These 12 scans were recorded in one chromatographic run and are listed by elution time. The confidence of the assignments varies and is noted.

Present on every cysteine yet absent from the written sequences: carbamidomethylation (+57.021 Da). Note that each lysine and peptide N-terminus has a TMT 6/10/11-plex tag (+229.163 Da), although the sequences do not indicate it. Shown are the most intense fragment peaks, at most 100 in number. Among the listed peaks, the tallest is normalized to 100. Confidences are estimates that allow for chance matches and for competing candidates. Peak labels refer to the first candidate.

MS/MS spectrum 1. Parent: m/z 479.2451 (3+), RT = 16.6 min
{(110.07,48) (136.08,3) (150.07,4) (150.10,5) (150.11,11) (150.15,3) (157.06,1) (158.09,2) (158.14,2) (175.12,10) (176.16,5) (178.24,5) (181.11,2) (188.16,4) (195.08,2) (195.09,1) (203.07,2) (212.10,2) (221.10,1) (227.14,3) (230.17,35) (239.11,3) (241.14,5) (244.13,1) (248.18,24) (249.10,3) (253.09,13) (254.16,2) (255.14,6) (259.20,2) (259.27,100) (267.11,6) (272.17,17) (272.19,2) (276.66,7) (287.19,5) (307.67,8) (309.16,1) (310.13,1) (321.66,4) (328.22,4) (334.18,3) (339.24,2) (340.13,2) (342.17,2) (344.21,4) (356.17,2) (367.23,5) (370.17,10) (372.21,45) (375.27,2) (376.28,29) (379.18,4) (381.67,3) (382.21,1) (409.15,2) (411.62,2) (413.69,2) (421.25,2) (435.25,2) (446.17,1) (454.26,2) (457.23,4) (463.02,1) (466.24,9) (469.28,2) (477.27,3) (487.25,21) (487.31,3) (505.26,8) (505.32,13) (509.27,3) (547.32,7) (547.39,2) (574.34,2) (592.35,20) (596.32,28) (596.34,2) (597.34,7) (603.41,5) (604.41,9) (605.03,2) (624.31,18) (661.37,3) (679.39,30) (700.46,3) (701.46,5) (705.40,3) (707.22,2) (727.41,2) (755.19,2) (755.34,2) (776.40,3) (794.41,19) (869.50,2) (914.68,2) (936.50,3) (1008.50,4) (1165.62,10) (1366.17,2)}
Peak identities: none
Top candidate: no confident match

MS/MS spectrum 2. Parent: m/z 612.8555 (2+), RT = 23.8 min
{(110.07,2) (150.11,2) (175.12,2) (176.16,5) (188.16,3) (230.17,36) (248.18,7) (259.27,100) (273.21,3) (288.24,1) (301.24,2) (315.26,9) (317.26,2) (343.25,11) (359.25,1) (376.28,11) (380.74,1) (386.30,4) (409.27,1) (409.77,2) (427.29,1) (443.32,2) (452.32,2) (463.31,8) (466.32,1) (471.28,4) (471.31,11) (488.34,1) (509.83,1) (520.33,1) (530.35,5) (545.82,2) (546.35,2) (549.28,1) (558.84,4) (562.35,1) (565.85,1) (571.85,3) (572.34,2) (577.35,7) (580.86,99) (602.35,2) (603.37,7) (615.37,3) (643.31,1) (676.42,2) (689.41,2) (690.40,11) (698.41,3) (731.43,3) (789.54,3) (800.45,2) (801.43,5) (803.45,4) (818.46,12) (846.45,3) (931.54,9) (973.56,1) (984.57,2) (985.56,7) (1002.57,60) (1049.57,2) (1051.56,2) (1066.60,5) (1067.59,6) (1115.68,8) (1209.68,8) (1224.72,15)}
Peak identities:
m/z 230.17: tag ion
m/z 315.26: a1
m/z 343.25: b1
m/z 359.25: y1-NH3
m/z 376.28: y1
m/z 443.32: a2
m/z 463.31: y2
m/z 471.31: b2
m/z 530.35: a3
m/z 546.35: y3-CH4SO
m/z 580.86: precursor-CH4SO(2+)
m/z 603.37: y4-CH4SO
m/z 615.37: b4
m/z 690.40: y5-CH4SO
m/z 698.41: b5-CH4SO
m/z 818.46: y6-CH4SO
Top candidate: LQSGM(ox)SK (prob. 0.75)

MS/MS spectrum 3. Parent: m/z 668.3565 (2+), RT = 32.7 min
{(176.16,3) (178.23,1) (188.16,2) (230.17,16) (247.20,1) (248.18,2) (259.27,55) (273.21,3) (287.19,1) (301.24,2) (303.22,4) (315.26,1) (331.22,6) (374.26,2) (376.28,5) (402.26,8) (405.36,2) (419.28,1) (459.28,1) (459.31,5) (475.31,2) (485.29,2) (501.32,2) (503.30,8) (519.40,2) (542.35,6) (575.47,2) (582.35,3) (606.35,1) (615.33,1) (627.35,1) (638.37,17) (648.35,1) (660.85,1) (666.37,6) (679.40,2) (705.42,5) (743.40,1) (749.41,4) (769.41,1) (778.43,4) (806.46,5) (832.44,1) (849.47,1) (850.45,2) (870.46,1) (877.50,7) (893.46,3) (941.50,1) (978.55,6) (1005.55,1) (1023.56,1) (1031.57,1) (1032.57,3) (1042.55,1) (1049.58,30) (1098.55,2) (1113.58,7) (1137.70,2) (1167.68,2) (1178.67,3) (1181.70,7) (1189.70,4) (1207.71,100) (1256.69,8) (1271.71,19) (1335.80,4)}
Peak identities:
m/z 230.17: tag ion
m/z 303.22: a1
m/z 331.22: b1
m/z 374.26: a2
m/z 376.28: y1
m/z 402.26: b2
m/z 459.31: y2-CH4SO
m/z 475.31: a3
m/z 485.29: b3-H2O
m/z 503.30: b3
m/z 606.35: y3-CH4SO
m/z 638.37: a4
m/z 648.35: b4-H2O
m/z 666.37: b4
m/z 749.41: b5-CH4SO
m/z 769.41: y4-CH4SO
m/z 870.46: y5-CH4SO
m/z 941.50: y6-CH4SO
Top candidate: TATYM(ox)M(ox)K (prob. 0.90)
Mods: oxidation on M5 and oxidation on M6; Chemical formula: C52[13C]8H100N10[15N]2O17S2; Calculated mass: 1334.6980 Da; Bond coverage: 5 of 6; Organism: Bacillus subtilis

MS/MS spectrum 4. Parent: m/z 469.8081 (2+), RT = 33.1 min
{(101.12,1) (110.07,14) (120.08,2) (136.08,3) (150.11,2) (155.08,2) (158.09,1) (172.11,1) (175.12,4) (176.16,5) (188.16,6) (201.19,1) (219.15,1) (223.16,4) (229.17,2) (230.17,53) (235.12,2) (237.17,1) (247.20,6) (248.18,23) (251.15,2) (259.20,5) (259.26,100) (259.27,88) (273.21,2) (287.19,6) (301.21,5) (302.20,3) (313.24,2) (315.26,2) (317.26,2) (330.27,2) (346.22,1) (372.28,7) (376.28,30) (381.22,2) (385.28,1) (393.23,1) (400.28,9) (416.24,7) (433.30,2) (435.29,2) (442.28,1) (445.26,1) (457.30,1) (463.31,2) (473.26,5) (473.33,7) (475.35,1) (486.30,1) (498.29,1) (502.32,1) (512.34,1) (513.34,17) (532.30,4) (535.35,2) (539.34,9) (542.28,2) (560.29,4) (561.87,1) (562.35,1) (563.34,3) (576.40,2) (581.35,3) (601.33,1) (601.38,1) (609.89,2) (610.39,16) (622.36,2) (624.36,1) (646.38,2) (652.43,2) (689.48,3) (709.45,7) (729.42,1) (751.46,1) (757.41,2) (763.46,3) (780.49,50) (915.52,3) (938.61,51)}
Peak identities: none
Top candidate: no peptide assigned

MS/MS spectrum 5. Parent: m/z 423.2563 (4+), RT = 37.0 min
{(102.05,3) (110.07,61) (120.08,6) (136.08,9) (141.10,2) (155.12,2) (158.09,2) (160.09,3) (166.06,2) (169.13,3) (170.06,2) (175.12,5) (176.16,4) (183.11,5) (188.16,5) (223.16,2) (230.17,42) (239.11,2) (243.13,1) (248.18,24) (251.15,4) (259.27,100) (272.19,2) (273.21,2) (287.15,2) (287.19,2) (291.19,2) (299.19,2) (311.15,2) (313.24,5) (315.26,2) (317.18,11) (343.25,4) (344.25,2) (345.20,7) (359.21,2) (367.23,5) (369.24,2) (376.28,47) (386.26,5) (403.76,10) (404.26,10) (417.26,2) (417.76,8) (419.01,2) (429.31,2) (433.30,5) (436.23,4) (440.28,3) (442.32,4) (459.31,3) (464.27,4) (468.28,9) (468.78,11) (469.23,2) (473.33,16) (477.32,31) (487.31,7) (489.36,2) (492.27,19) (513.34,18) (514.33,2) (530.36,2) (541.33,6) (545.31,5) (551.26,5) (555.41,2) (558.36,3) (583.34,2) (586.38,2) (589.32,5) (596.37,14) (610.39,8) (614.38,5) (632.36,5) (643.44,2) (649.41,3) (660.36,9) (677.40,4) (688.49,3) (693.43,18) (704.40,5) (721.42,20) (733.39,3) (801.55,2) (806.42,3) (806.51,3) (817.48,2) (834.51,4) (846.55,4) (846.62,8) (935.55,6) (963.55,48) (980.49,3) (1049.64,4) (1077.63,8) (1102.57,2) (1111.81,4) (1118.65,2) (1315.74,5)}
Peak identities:
m/z 102.05: immonium E
m/z 110.07: immonium H
m/z 136.08: immonium Y
m/z 230.17: tag ion
m/z 376.28: y1
m/z 417.76: b5(2+)
m/z 419.01: precursor-NH3(4+)
m/z 429.31: a2
m/z 440.28: b2-NH3
m/z 459.31: y2-H2O
m/z 477.32: y2
m/z 530.36: a3
m/z 541.33: b3-NH3
m/z 558.36: b3
m/z 596.37: y3-H2O
m/z 614.38: y3
m/z 693.43: a4
m/z 704.40: b4-NH3
m/z 721.42: b4
m/z 806.51: a5
m/z 817.48: b5-NH3
m/z 834.51: b5
m/z 935.55: a6
m/z 963.55: b6
Top candidate: RATYIELHTK (prob. 0.95)
Mods: only the fixed ones; Chemical formula: C71[13C]8H130N18[15N]2O20; Calculated mass: 1688.9979 Da; Bond coverage: 7 of 9; Organism: Bacillus subtilis

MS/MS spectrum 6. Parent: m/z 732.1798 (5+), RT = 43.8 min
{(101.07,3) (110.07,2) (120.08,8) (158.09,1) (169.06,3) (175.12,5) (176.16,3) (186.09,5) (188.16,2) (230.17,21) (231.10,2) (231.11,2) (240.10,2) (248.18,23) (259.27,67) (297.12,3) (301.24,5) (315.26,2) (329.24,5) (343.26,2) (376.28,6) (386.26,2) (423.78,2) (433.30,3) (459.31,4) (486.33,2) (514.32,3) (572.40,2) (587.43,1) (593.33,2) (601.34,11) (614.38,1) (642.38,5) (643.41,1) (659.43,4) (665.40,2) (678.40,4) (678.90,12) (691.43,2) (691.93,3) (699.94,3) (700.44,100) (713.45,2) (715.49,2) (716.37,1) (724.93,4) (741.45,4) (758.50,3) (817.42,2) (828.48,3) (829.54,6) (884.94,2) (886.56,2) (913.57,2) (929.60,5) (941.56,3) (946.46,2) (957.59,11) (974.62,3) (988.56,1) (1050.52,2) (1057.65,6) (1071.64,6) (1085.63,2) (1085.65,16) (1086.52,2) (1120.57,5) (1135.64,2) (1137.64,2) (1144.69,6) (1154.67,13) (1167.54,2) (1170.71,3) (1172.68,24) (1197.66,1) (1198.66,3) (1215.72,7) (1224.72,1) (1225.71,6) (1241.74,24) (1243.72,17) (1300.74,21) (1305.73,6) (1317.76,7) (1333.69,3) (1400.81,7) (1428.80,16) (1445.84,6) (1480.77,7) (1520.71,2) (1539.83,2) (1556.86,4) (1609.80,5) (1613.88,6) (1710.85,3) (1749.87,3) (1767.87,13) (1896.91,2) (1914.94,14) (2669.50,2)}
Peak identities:
m/z 101.07: immonium Q
m/z 120.08: immonium F
m/z 230.17: tag ion
m/z 376.28: y1
m/z 587.43: b1
m/z 715.49: b2
m/z 929.60: a4
m/z 957.59: b4
m/z 1057.65: a5
m/z 1085.65: b5
m/z 1144.69: a6
m/z 1154.67: b6-H2O
m/z 1172.68: b6
m/z 1215.72: a7
m/z 1225.71: b7-H2O
m/z 1243.72: b7
m/z 1539.83: b11-NH3
m/z 1556.86: b11
Top candidate: KQNQQSAAGQGQFGTEFASETNAQQVSK (prob. 0.90)
Mods: only the fixed ones; Chemical formula: C147[13C]12H253N42[15N]3O53; Calculated mass: 3655.8799 Da; Bond coverage: 8 of 27; Organism: Bacillus subtilis

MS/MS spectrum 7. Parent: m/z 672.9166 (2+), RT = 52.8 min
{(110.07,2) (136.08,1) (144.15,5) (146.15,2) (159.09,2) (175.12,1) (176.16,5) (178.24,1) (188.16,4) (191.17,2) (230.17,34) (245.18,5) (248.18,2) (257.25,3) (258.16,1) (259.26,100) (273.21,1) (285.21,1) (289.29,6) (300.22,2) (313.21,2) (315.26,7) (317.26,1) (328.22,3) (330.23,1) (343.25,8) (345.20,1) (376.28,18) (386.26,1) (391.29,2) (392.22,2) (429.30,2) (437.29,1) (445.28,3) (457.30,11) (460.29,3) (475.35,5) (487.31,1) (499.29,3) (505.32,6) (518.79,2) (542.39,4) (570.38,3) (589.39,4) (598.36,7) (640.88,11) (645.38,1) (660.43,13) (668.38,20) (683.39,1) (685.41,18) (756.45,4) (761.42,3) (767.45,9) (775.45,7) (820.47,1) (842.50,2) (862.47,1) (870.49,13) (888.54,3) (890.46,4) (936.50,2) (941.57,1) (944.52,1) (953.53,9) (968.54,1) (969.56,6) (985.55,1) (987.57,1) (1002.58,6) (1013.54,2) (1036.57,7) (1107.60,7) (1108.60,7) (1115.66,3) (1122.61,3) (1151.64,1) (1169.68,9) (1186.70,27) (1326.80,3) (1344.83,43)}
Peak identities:
m/z 230.17: tag ion
m/z 315.26: a1
m/z 343.25: b1
m/z 376.28: y1
m/z 429.30: a2
m/z 457.30: b2
m/z 475.35: y2
m/z 542.39: a3
m/z 570.38: b3
m/z 589.39: y3
m/z 660.43: y4
m/z 668.38: b4-NH3
m/z 685.41: b4
m/z 756.45: b5
m/z 775.45: y5
m/z 842.50: a6
m/z 870.49: b6
m/z 888.54: y6
m/z 941.57: a7
m/z 969.56: b7
m/z 985.55: y7-NH3
m/z 1002.58: y7
m/z 1344.83: precursor
Top candidate: LNIDANVK (prob. 0.99)
Mods: only the fixed ones; Chemical formula: C54[13C]8H107N13[15N]2O17; Calculated mass: 1343.8178 Da; Bond coverage: 7 of 7; Organism: Bacillus subtilis

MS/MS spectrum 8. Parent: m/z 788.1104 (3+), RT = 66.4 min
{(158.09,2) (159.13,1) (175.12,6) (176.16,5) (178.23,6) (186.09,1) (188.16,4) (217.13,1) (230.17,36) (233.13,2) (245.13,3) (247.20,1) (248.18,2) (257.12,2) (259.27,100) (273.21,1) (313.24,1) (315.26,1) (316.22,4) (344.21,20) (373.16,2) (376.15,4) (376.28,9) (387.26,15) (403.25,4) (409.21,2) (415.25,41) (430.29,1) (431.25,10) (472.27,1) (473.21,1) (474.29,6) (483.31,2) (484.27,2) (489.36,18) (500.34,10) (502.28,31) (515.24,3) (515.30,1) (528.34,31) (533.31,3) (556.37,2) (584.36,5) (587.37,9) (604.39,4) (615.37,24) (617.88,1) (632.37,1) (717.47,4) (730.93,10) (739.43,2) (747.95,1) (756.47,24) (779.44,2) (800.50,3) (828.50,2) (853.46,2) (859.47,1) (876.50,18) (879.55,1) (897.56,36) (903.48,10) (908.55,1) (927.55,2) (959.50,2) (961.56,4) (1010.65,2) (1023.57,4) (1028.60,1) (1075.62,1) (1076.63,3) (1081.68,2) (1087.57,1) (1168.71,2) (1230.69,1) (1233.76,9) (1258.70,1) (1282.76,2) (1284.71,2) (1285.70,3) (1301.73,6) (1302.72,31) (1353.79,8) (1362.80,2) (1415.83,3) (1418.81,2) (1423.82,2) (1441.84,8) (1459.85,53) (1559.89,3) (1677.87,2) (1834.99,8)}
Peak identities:
m/z 158.09: y1-NH3
m/z 175.12: y1
m/z 230.17: tag ion
m/z 316.22: a1
m/z 344.21: b1
m/z 376.15: internal PYD
m/z 387.26: a2
m/z 415.25: b2
m/z 473.21: internal PYDP
m/z 500.34: a3
m/z 528.34: b3
m/z 533.31: y5
m/z 584.36: internal PEK
m/z 632.37: y6
m/z 779.44: y7
m/z 859.47: y8-NH3
m/z 876.50: y8
m/z 903.48: b6
m/z 927.55: internal PEKPFV
m/z 959.50: internal PYDPEK
m/z 1233.76: y9
m/z 1362.80: y10
m/z 1441.84: y11-H2O
m/z 1459.85: y11
m/z 1834.99: y14
Top candidate: NAIPYDPEKPFVTSGIR (prob. 0.99)
Mods: only the fixed ones; Chemical formula: C103[13C]8H174N24[15N]2O30; Calculated mass: 2361.3098 Da; Bond coverage: 11 of 16; Organism: Bacillus subtilis
Likely interfering peptide: NSAIPM(ox)LDLK, charge 2, m/z 788.46; its peaks: y1 376.28, b2 431.25, y2 489.36, b3 502.28, y3 604.39, b4 615.37, y4 717.47, y6 961.56, b8 1087.57

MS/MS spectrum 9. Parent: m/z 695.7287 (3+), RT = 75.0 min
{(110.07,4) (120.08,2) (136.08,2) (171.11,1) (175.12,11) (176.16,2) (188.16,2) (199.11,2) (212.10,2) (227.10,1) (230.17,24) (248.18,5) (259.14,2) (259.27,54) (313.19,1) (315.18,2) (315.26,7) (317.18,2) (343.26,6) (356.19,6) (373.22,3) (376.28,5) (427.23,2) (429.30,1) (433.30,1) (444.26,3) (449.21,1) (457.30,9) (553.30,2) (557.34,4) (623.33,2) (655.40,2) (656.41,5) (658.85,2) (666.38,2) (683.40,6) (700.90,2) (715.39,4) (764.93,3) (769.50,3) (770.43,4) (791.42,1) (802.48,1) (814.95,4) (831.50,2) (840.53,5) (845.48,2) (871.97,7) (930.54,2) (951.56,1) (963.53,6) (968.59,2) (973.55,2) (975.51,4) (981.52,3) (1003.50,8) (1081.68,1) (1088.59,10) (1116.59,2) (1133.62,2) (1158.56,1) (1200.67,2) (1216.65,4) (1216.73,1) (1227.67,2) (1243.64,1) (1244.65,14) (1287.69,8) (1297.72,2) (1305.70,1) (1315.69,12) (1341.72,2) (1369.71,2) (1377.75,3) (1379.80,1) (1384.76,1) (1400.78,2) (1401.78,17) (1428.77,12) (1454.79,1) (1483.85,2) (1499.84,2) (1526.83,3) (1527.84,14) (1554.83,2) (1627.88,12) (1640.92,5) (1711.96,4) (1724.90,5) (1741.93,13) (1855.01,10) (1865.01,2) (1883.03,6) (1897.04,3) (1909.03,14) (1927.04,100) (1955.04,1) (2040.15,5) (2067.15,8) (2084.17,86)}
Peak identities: none
Top candidate: no confident match

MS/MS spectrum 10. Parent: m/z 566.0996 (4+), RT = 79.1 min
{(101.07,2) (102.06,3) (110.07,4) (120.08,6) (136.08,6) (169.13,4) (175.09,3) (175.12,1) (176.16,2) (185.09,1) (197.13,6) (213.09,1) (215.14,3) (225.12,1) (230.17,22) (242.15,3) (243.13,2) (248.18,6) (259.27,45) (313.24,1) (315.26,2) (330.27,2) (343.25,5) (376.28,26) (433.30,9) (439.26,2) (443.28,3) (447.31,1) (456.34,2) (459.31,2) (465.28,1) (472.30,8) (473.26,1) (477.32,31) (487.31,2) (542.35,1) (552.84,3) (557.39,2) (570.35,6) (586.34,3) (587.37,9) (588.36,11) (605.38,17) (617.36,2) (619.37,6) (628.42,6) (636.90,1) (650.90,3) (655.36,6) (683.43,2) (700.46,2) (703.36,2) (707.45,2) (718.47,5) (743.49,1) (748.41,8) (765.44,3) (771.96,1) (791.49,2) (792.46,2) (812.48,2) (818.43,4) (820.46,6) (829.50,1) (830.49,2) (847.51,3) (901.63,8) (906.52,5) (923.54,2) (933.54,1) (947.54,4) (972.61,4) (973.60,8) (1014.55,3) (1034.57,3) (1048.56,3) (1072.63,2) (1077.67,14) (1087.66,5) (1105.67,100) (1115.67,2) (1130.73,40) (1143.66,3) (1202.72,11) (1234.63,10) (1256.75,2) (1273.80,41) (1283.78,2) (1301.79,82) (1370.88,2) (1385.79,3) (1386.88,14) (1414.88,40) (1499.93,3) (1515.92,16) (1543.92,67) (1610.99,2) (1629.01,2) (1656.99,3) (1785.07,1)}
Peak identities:
m/z 101.07: immonium Q
m/z 102.06: immonium E
m/z 120.08: immonium F
m/z 169.13: internal PV-CO
m/z 197.13: internal PV
m/z 215.14: internal IE-CO
m/z 225.12: internal IE-H2O
m/z 230.17: tag ion
m/z 242.15: internal LQ
m/z 243.13: internal IE
m/z 315.26: a1
m/z 343.25: b1
m/z 376.28: y1
m/z 439.26: internal PVIE
m/z 459.31: y2-H2O
m/z 472.30: b2
m/z 477.32: y2
m/z 487.31: internal EK
m/z 570.35: y8-NH3(2+)
m/z 587.37: y3-H2O
m/z 588.36: y3-NH3
m/z 605.38: y3
m/z 619.37: b3
m/z 683.43: internal EKPV
m/z 700.46: y4-H2O
m/z 718.47: y4
m/z 748.41: b4
m/z 829.50: y5-H2O
m/z 847.51: y5
m/z 1077.67: a5
m/z 1087.66: b5-H2O
m/z 1105.67: b5
m/z 1202.72: b6
m/z 1273.80: a7
m/z 1283.78: b7-H2O
m/z 1301.79: b7
m/z 1386.88: a8
m/z 1414.88: b8
m/z 1515.92: a9
m/z 1543.92: b9
m/z 1629.01: a10
m/z 1656.99: b10
m/z 1785.07: b11
Top candidate: LEFEKPVIELQTK (prob. 0.99)
Mods: only the fixed ones; Chemical formula: C97[13C]12H180N19[15N]3O28; Calculated mass: 2260.3651 Da; Bond coverage: 12 of 12; Organism: Bacillus subtilis

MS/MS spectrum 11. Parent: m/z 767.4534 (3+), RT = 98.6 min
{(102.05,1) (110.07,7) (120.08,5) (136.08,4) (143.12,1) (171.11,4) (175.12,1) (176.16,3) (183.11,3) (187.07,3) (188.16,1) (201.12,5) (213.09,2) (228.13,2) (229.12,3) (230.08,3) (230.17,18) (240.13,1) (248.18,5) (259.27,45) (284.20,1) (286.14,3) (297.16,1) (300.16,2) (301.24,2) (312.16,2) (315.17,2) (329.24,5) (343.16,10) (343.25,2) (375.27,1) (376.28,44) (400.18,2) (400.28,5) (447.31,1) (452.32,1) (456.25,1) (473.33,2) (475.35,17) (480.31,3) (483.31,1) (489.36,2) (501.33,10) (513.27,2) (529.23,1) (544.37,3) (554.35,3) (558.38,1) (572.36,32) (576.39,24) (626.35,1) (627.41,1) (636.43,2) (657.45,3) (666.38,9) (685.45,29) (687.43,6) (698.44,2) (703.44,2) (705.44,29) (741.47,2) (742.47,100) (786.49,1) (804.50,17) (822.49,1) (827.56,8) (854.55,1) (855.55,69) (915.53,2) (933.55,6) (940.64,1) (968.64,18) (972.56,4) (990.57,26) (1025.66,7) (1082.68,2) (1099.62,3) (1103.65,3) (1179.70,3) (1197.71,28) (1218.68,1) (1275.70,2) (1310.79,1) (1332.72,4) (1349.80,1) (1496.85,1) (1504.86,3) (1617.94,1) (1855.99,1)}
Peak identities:
m/z 102.05: immonium E
m/z 143.12: internal IG-CO
m/z 171.11: internal IG
m/z 183.11: internal TV-H2O
m/z 187.07: internal GE
m/z 201.12: internal TV
m/z 228.13: internal LGG
m/z 229.12: internal DI
m/z 230.08: internal GGD
m/z 230.17: tag ion
m/z 284.20: internal IGL
m/z 286.14: internal GDI
m/z 300.16: internal IGE
m/z 301.24: a1
m/z 329.24: b1
m/z 343.16: internal LGGD
m/z 376.28: y1
m/z 400.28: b2
m/z 473.33: a3
m/z 475.35: y2
m/z 483.31: b3-H2O
m/z 501.33: b3
m/z 544.37: a4
m/z 554.35: b4-H2O
m/z 558.38: y3-H2O
m/z 572.36: b4
m/z 576.39: y3
m/z 657.45: a5
m/z 685.45: b5
m/z 687.43: y4-H2O
m/z 705.44: y4
m/z 742.47: b6
m/z 786.49: y5-H2O
m/z 804.50: y5
m/z 827.56: a7
m/z 855.55: b7
m/z 915.53: y6-H2O
m/z 933.55: y6
m/z 940.64: a8
m/z 968.64: b8
m/z 972.56: y7-H2O
m/z 990.57: y7
m/z 1025.66: b9
m/z 1082.68: b10
m/z 1103.65: y8
m/z 1179.70: b11-H2O
m/z 1197.71: b11
m/z 1218.68: y9
m/z 1275.70: y10
m/z 1310.79: b12
m/z 1332.72: y11
m/z 1349.80: b13-H2O
m/z 1496.85: b14
Top candidate: VATAIGLLGGDIGEVETVK (prob. 0.99)
Mods: only the fixed ones; Chemical formula: C97[13C]8H180N22[15N]2O32; Calculated mass: 2299.3405 Da; Bond coverage: 18 of 18; Organism: Bacillus subtilis

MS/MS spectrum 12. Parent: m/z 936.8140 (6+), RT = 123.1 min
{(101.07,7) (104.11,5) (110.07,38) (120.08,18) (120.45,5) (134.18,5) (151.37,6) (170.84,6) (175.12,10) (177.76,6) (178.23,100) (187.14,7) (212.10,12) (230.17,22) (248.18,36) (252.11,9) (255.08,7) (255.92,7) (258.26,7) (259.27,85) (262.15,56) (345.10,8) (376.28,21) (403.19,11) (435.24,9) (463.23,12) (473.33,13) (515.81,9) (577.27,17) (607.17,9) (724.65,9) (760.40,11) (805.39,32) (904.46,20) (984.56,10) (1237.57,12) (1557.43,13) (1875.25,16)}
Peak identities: none
Top candidate: none found

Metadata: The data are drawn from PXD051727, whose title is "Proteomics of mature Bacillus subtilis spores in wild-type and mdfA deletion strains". The biological source of the sample is Bacillus subtilis PY79. Sample conditions: strain: PY79; material: mature spores; extract: high pH reversed-phase peptide fraction; fraction: 5. The proteins had been digested by trypsin. Mass spectrometer: Orbitrap Fusion.